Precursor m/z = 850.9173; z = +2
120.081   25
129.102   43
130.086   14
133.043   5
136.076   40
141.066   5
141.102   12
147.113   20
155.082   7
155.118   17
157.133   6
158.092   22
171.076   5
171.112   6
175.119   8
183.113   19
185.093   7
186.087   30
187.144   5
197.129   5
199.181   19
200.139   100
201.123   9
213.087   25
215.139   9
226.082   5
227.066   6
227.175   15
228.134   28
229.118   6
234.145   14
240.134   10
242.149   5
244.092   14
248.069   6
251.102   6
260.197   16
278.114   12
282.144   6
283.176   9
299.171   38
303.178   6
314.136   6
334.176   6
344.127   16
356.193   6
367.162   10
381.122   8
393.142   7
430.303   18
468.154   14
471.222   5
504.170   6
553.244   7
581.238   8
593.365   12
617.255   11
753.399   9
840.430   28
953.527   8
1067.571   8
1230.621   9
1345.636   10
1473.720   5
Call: NIQDYNISC(cam)YGILK [confident, 99%]
PTMs: carbamidomethylation on C9
Theoretical neutral mass: 1699.8240 Da
Intensity explained: 47%
Bond coverage: 9 of 13
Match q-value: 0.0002
Protein: Acetyltransferase, GNAT family (TDE_1100, Q73NQ2)
Residues: 121-134
Stretches of unproven order: N1-I2, Y5-I7, G11-I12
Annotated peaks:
ion	m/z
y1-H2O	129.102
y1-NH3	130.086
imm C(cam)	133.043
imm Y	136.076
y1	147.113
a2	200.139
b2	228.134
y2	260.197
YGI internal	334.176
b3	356.193
C(cam)YG internal	381.122
DYN internal	393.142
y4	430.303
SC(cam)YG internal	468.154
b4	471.222
y5	593.365
b5-NH3	617.255
y6	753.399
y7	840.430
y10	1230.621
y11	1345.636
y12	1473.720

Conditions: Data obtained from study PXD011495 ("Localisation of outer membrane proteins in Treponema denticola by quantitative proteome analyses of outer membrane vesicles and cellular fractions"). The sample comes from Treponema denticola ATCC 35405. Recorded for this sample: strain: ATCC 35405. Digestion enzyme: trypsin. Analysis was carried out on Q Exactive.